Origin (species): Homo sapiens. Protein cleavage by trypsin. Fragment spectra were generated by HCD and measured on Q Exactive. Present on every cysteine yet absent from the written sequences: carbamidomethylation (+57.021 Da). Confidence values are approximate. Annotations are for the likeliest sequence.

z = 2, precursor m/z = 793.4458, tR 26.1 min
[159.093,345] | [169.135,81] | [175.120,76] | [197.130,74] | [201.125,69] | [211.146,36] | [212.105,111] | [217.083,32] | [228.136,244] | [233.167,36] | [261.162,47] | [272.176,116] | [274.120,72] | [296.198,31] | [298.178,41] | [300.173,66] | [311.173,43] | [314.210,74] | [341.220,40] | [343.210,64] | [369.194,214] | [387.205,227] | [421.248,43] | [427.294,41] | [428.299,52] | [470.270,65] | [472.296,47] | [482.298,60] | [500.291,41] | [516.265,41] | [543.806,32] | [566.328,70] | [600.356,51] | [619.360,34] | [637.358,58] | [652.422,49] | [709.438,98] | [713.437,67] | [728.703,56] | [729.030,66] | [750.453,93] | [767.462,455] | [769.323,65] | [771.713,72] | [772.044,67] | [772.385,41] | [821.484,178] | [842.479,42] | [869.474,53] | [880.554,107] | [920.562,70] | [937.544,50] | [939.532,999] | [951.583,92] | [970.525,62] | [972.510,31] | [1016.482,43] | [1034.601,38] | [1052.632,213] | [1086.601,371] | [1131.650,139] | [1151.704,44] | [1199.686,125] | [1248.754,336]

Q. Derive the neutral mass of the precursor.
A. Mass (neutral) 1584.877 Da, computed as (m/z − 1.00728) × 2.

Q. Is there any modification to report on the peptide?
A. No, none to report.

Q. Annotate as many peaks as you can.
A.
m/z 939.53: y9
m/z 1086.60: y10
m/z 159.09: immonium W
m/z 387.21: b3
m/z 369.19: b3-H2O
m/z 1199.69: y11
m/z 272.18: internal WL-CO
m/z 175.12: y1
m/z 274.12: internal SW
m/z 201.13: b2
m/z 713.44: y7
m/z 300.17: internal WL
m/z 470.27: y9 2+
m/z 343.21: y3
m/z 600.36: y6
m/z 472.30: a4
m/z 261.16: internal LF
m/z 842.48: y8
m/z 500.29: b4
m/z 211.15: internal LP
m/z 233.17: internal LF-CO
m/z 543.81: y10 2+

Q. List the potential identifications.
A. LSWLFPELSGLPAR (99%)

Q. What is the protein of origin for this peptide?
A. Putative hydroxypyruvate isomerase (HYI, Q5T013), residues 10 to 23.